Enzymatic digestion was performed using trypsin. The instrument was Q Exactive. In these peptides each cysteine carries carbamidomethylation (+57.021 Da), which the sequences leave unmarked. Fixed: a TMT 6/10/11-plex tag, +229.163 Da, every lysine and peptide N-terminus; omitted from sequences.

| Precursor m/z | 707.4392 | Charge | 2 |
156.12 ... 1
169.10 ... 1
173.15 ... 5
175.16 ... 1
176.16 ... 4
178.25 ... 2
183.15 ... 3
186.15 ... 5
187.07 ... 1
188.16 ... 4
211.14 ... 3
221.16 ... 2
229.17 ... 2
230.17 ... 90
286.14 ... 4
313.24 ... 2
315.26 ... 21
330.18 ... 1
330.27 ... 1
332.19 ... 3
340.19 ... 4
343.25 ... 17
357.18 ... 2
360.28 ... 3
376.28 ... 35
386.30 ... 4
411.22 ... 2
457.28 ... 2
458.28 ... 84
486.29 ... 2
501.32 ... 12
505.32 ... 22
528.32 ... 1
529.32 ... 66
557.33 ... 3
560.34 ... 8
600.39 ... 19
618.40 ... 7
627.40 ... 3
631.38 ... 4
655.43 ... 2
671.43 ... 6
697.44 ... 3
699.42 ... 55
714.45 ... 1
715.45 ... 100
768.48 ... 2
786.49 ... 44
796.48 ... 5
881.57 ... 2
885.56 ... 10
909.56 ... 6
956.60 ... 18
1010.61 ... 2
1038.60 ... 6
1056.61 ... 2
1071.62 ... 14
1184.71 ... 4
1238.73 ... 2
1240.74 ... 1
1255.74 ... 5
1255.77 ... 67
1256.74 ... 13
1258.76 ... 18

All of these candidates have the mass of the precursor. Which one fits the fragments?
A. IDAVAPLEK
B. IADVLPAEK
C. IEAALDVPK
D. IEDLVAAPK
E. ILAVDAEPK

A (IDAVAPLEK).

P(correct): 99%
What each peak is: internal-AP = 169.10; internal-PL-CO = 183.15; internal-DA = 187.07; internal-PL = 211.14; intact tag = 230.17; internal-DAV = 286.14; a1 = 315.26; internal-PLE = 340.19; b1 = 343.25; internal-DAVA = 357.18; y1 = 376.28; internal-APLE = 411.22; b2 = 458.28; a3 = 501.32; y2 = 505.32; b3 = 529.32; y3-H2O = 600.39; y3 = 618.40; a5 = 671.43; y4-H2O = 697.44; b5 = 699.42; y4 = 715.45; y5-H2O = 768.48; y5 = 786.49; b6 = 796.48; a7 = 881.57; y6 = 885.56; b7 = 909.56; y7 = 956.60; a8 = 1010.61; b8 = 1038.60; y8 = 1071.62